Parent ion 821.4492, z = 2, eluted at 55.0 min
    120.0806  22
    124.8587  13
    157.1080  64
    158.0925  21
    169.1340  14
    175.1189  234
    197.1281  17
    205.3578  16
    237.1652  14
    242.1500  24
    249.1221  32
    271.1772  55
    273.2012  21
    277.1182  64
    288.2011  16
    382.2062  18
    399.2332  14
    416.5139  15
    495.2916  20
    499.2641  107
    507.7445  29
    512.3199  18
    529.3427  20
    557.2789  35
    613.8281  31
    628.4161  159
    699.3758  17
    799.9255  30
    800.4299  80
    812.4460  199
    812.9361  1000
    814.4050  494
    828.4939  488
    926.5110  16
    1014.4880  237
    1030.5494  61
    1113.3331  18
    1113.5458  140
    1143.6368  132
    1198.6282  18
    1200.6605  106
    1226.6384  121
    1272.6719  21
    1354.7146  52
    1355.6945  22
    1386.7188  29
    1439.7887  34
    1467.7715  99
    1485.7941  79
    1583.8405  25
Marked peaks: [(175.12, "y_1 +R"), (288.20, "y_2 +I"), (529.34, "y_4 +LQ"), (628.42, "y_5 +V"), (828.49, "y_7 +AE"), (1030.55, "y_9 +SD"), (1143.64, "y_10 +L"), (1272.67, "y_11 +E"), (1386.72, "y_12 +N"), (1485.79, "y_13 +V"), (499.26, "b_4"), (699.38, "b_6 +LS"), (814.41, "b_7 +D"), (1014.49, "b_9 +AE"), (507.74, "b_9²⁺"), (1113.55, "b_10 +V"), (557.28, "b_10²⁺"), (1226.64, "b_11 +L"), (613.83, "b_11²⁺"), (1354.71, "b_12 +Q"), (1467.77, "b_13 +I"), (157.11, "y_1-H2O"), (158.09, "y_1-NH3"), (271.18, "y_2-NH3"), (399.23, "y_3-NH3"), (512.32, "y_4-NH3"), (926.51, "y_8-NH3"), (1439.79, "a_13"), (812.45, "precursor-H2O²⁺"), (812.94, "precursor-NH3²⁺"), (242.15, "int(LQ)")]
Top candidate: RVNELSDAEVLQIR
Probability: 99%
Modified residues: none
Formula: C69H120N22O24
Calculated monoisotopic mass: 1640.8846 Da
Matched intensity: 88%
Bonds covered: 12 of 13
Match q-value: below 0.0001
Organism: Paracoccus denitrificans
Measured neutral mass: 1640.884 Da

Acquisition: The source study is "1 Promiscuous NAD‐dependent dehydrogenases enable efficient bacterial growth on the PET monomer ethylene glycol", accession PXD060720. Sampled organism(s): Paracoccus denitrificans SD1. Sample conditions: material: cells. The digestion used trypsin. MS instrument: Orbitrap Exploris 480 | fragmentation: HCD.